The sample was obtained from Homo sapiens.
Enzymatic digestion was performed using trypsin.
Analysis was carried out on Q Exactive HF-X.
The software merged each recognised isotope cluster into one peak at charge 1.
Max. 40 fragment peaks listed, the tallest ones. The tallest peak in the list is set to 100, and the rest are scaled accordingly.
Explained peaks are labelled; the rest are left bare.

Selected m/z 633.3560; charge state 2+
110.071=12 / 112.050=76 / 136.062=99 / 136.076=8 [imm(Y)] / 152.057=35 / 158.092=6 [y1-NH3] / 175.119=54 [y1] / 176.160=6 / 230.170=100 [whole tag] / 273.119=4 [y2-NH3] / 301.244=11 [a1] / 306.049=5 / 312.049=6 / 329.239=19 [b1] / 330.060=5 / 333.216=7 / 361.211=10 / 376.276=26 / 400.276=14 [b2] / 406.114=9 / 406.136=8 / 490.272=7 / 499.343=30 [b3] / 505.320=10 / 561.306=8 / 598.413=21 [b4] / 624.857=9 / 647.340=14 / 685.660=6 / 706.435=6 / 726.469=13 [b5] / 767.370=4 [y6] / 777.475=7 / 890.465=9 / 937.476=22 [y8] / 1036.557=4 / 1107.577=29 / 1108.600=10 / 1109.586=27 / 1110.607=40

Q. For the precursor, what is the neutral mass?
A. It comes to 1264.697 Da, via (m/z − 1.00728) × 2.

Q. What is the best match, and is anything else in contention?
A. (+229.16)-VAVVQYSDR
Confidence: confident, 99%

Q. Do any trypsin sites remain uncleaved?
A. None present.

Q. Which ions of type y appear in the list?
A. y1, y6 and y8.

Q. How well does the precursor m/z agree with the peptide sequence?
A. The m/z calculates to 633.3562, so the error is -0.3 ppm.